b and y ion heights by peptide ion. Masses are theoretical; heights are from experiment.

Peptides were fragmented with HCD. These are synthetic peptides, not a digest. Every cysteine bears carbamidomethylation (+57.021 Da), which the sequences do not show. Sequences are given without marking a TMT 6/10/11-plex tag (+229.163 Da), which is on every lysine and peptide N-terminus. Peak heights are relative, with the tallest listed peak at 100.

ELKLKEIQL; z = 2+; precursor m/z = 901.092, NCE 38
359.21	27 b1+
472.30	12 b2+
650.45	30 b5++
665.45	6 y7++
714.97	100 b6++
721.99	18 y8++
771.52	48 b7++
829.55	24 b3+
835.54	39 b8++
859.55	15 y5+
942.64	12 b4+
972.63	12 y6+
1329.89	6 y7+
1442.97	6 y8+

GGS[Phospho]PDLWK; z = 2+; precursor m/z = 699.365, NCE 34
287.19	13 b1+
344.21	16 b2+
376.28	96 y1+
511.21	16 b3+
562.36	31 y2+
675.44	80 y3+
723.29	17 b5+
836.38	6 b6+
887.52	100 y5+
1022.45	4 b7+

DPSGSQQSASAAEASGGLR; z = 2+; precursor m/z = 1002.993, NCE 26
175.12	11 y1+
345.20	100 b1+
402.25	4 y4+
442.25	2 b2+
489.28	4 y5+
529.28	6 b3+
560.32	19 y6+
586.30	5 b4+
673.34	7 b5+
689.36	4 y7+
760.39	7 y8+
801.39	8 b6+
830.90	21 y18++
918.46	11 y10+
929.45	10 b7+
989.50	10 y11+
1016.48	6 b8+
1076.53	15 y12+
1087.52	7 b9+
1174.55	6 b10+
1204.59	9 y13+
1245.59	5 b11+
1316.63	6 b12+
1332.65	6 y14+
1419.68	5 y15+
1445.67	10 b13+
1476.70	7 y16+
1516.71	3 b14+
1563.74	4 y17+
1603.74	2 b15+
1660.76	83 b16+
1717.78	1 b17+
1830.87	4 b18+

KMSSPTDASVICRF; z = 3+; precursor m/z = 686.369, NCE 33
166.09	9 y1+
294.22	15 b1++
322.19	6 y2+
359.74	12 b2++
403.25	29 b3++
446.77	43 b4++
482.22	5 y3+
545.82	9 b6++
583.29	5 y10++
587.43	15 b1+
595.30	12 y4+
603.33	100 b7++
638.85	20 b8++
682.37	52 b9++
694.37	8 y5+
731.90	16 b10++
781.40	15 y6+
788.44	10 b11++
805.50	5 b3+
852.44	48 y7+
892.53	5 b4+
967.47	12 y8+
1068.51	8 y9+
1165.57	16 y10+
1252.60	5 y11+

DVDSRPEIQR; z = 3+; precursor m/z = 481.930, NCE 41
175.12	32 y1+
303.18	5 y2+
321.68	14 y5++
345.20	32 b1+
399.73	3 y6++
401.72	6 b5++
416.26	29 y3+
443.25	100 y7++
444.27	19 b2+
450.24	3 b6++
500.76	12 y8++
514.76	25 b7++
545.30	13 y4+
550.30	10 y9++
559.29	82 b3+
571.31	2 b8++
635.34	3 b9++
642.36	67 y5+
646.32	5 b4+

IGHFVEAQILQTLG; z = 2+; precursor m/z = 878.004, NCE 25
290.17	6 y3+
343.25	3 b1+
418.23	10 y4+
492.28	4 b7++
531.31	3 y5+
556.31	78 b8++
612.85	100 b9++
669.39	60 b10++
684.40	3 b4+
733.42	72 b11++
783.47	7 b5+
783.95	66 b12++
912.51	7 b6+
983.55	9 b7+
1111.61	15 b8+
1224.69	18 b9+
1337.78	25 b10+

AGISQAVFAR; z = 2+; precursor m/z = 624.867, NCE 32
175.12	100 y1+
246.16	8 y2+
301.21	38 b1+
346.20	3 y6++
358.23	22 b2+
393.22	10 y3+
471.31	32 b3+
492.29	8 y4+
558.34	18 b4+
563.33	9 y5+
686.40	35 b5+
691.39	10 y6+
757.44	82 b6+
778.42	41 y7+
856.51	73 b7+
891.50	11 y8+
948.53	57 y9+
1003.58	31 b8+
1074.61	32 b9+